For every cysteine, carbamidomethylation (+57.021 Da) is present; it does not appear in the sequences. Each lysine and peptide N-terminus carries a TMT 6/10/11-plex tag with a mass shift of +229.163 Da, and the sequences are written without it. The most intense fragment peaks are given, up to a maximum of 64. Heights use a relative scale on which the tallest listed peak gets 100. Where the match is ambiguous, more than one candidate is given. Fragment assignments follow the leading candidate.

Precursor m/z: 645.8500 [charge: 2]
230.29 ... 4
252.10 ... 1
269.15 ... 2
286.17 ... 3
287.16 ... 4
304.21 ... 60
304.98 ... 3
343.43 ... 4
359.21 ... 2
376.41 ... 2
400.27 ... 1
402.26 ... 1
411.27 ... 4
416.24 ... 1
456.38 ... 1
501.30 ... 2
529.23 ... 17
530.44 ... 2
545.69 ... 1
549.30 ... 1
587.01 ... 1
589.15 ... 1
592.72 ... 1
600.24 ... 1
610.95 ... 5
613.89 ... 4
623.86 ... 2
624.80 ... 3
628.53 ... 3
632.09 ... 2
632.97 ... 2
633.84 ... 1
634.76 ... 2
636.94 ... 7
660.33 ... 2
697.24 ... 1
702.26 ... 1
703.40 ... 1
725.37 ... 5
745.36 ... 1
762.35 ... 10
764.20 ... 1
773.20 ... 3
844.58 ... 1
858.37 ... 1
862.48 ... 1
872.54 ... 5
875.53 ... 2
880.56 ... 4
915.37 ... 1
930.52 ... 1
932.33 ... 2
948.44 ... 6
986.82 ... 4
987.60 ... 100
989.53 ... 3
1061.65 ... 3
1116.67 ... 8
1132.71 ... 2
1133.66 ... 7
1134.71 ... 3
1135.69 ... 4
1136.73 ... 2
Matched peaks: 304.21: y2; 762.35: y6; 529.23: b3; 872.54: b6; 987.60: b7; 1116.67: b8; 286.17: y2-H2O; 287.16: y2-NH3; 636.94: precursor-H2O(2+)
Potential peptides:
  EGLMIVDER | 0.99
Mods: only the fixed ones
Calculated monoisotopic mass: 1289.6852 Da
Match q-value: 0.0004
Protein: Formimidoyltransferase-cyclodeaminase (PAPYR_10839, A0ABQ8U6W1)
Species: Paratrimastix pyriformis
Measured neutral mass: 1289.685 Da
Order not fixed by the main ion series: E1-L3, M4-V6

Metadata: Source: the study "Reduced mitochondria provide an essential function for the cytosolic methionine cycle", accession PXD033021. Sample origin: Paratrimastix pyriformis. Recorded for this sample: material: cells; tmt channels: differential centrifugation subcellular fractions (LOPIT). Digestion enzyme: trypsin. Peptides were fragmented with CID and the spectra were recorded on Orbitrap Fusion. Fragment masses are of low resolution, good to about 0.5 m/z.